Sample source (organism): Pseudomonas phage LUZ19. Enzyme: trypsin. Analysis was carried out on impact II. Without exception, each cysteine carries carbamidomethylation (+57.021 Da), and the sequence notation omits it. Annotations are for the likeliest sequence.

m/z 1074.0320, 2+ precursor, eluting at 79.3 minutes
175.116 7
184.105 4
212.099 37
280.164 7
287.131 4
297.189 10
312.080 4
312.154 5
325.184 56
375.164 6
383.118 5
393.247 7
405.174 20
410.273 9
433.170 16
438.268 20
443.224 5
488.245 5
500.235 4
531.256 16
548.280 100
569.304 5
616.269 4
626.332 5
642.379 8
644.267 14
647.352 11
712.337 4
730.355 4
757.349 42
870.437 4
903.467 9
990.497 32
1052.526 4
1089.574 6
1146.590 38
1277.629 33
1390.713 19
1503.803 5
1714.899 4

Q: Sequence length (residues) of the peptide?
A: It contains 19 residues.

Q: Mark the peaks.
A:
- y1, 175.12
- y2-NH3, 287.13
- internal-PNL, 325.18
- internal-YPN, 375.16
- a4, 405.17
- b4, 433.17
- internal-PNLL, 438.27
- internal-VSQQ, 443.22
- y4-NH3, 531.26
- y4, 548.28
- a6, 616.27
- internal-PNLLMG, 626.33
- b6, 644.27
- y5, 647.35
- b7, 757.35
- b8, 870.44
- y7, 903.47
- y8, 990.50
- y9, 1089.57
- y10, 1146.59
- y11, 1277.63
- y12, 1390.71
- y13, 1503.80
- y15, 1714.90

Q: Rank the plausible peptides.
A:
1. [-17.0265]-QSAYPNLLMGVSQQVPFER (0.99)

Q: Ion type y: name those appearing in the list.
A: y1, y4, y5, y7, y8, y9, y10, y11, y12, y13 and y15.

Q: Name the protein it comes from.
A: Tail tubular protein B (gp34, A9J7C0), residues 5 to 23.